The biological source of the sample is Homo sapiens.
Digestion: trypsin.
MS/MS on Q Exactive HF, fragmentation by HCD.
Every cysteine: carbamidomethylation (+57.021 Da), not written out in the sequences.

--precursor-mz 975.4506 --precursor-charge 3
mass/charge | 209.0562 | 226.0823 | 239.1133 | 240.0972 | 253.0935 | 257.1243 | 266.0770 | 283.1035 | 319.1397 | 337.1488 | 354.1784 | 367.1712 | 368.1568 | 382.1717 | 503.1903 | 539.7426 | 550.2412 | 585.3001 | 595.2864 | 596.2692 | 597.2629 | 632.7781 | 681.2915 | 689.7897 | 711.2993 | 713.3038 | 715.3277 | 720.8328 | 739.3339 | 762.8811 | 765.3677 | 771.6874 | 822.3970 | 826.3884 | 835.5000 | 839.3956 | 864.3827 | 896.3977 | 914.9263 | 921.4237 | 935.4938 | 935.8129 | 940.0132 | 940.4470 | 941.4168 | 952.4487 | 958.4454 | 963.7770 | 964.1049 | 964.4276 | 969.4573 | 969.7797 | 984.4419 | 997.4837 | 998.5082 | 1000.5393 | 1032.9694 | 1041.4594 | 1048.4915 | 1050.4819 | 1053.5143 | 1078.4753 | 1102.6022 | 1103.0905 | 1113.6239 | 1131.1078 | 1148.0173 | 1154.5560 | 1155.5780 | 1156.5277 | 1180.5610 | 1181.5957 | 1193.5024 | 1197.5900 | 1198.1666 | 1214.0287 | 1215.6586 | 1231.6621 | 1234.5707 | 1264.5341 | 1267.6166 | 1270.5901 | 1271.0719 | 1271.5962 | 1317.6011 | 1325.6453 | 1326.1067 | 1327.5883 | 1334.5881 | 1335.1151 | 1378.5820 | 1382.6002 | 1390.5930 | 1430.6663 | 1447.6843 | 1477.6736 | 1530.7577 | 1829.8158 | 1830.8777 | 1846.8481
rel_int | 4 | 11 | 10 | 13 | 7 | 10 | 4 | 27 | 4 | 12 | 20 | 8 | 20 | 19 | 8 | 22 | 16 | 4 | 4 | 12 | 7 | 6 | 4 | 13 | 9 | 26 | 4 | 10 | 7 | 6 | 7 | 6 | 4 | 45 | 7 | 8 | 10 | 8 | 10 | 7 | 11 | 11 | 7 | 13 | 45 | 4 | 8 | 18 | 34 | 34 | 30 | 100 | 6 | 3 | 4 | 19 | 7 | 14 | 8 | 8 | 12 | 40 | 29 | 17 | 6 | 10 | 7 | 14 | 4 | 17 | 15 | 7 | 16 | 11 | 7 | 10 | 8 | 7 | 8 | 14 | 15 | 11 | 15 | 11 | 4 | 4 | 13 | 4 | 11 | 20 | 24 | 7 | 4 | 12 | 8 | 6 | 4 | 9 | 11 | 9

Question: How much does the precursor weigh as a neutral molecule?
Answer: 2923.330 Da [(m/z − 1.00728) × 3].

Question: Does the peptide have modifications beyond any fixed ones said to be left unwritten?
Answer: Nope.

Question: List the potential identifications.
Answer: QQQLDAERLDSYVNADHDLYCNTR
How sure: very strong, 99%

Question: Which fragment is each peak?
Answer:
p-NH3 3+ 969.7797
y(7) 941.4168
y(6) 826.3884
y(8) 1078.4753
b(8) 969.4573
y(5) 713.3038
y(11) 1378.5820
y(8) 2+ 539.7426
b(3)-NH3 368.1568
y(19) 2+ 1156.5277
y(4) 550.2412
y(9) 1193.5024
b(10)-NH3 1180.5610
b(11)-NH3 1267.6166
b(18)-NH3 2+ 1041.4594
y(10) 1264.5341
y(11) 2+ 689.7897
y(22)-NH3 2+ 1326.1067
b(2)-NH3 240.0972
b(5)-NH3 596.2692
b(12)-NH3 1430.6663
y(22) 2+ 1334.5881
y(21) 2+ 1270.5901
b(10) 1197.5900
y(20) 2+ 1214.0287
y(14) 2+ 864.3827
b(2)-H2O 239.1133
b(2) 257.1243
b(16)-H2O 2+ 914.9263
b(16) 1846.8481
b(16)-NH3 1829.8158
b(3)-H2O 367.1712
b(12) 1447.6843
b(13)-NH3 2+ 765.3677
y(9) 2+ 597.2629
y(12) 2+ 739.3339
internal-DH 253.0935
y(19)-NH3 2+ 1148.0173
y(12) 1477.6736
y(10) 2+ 632.7781
b(12)-H2O 2+ 715.3277
b(14)-NH3 2+ 822.3970
b(5)-H2O 595.2864
b(8)-NH3 952.4487
y(11)-NH3 2+ 681.2915

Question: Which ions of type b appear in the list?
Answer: b2, b8, b10, b12 and b16.